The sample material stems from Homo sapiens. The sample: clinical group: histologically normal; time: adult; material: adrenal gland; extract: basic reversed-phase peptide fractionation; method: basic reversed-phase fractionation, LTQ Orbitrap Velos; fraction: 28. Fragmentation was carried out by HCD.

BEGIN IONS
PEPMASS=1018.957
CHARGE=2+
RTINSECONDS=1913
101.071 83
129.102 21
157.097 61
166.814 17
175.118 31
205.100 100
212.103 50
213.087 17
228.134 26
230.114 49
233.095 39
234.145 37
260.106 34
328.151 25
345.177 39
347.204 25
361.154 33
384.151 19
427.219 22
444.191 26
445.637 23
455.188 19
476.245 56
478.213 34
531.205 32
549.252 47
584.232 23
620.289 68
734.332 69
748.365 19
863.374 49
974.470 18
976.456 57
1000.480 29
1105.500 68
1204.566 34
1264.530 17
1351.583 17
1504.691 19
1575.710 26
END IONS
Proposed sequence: TMQTAGNEVELENAADESK
Estimated confidence: high
Alternatives: -
Molecular formula: C81H133N23O36S
Intensity explained: 65%
Precursor neutral mass: 2035.899 Da
Stretches of unproven order: T1-M2, A5-E8, D16-E17, S18-K19
Labelled peaks: [(234.145, "y2"), (478.213, "y4"), (549.252, "y5"), (620.289, "y6"), (734.332, "y7"), (863.374, "y8"), (976.456, "y9"), (1105.500, "y10"), (1204.566, "y11"), (1575.710, "y15"), (233.095, "b2"), (361.154, "b3"), (129.102, "y1-H2O"), (345.177, "y3-H2O"), (444.191, "b4-H2O"), (205.100, "a2"), (212.103, "int(QT-H2O)"), (230.114, "int(QT)"), (260.106, "int(MQ)"), (101.071, "imm. Q")]